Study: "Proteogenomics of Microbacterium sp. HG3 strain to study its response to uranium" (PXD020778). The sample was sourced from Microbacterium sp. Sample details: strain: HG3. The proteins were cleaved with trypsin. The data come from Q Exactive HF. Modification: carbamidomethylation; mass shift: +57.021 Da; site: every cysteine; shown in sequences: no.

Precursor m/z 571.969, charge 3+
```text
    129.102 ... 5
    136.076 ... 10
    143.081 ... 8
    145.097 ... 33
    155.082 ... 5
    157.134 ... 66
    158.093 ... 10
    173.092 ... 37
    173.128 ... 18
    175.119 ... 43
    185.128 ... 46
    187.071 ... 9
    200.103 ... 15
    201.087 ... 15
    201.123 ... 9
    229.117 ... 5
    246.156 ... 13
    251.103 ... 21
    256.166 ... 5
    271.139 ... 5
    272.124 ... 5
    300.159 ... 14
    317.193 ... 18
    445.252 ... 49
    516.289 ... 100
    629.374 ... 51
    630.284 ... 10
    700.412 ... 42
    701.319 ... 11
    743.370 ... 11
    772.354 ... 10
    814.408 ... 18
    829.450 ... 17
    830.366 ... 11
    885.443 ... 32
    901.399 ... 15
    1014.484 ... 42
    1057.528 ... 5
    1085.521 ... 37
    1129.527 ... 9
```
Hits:
* LAADRSEAAEALAQAAR: 99%
PTMs: none
Elemental formula: C70H120N24O26
Calculated mass: 1712.8806 Da
Matched intensity: 79%
Precursor neutral mass: 1712.885 Da
Residues the ladder does not order: L1-A2, D4-E7
Peak labels: {"175.12": "y1", "246.16": "y2", "317.19": "y3", "445.25": "y4", "516.29": "y5", "629.37": "y6", "700.41": "y7", "829.45": "y8", "185.13": "b2", "256.17": "b3", "743.37": "b7", "814.41": "b8", "885.44": "b9", "1014.48": "b10", "1085.52": "b11", "158.09": "y1-NH3", "157.13": "a2", "1057.53": "a11", "143.08": "internal AA", "173.09": "internal EA-CO", "187.07": "internal AD", "200.10": "internal AQ", "201.09": "internal EA", "271.14": "internal AQA", "272.12": "internal EAA"}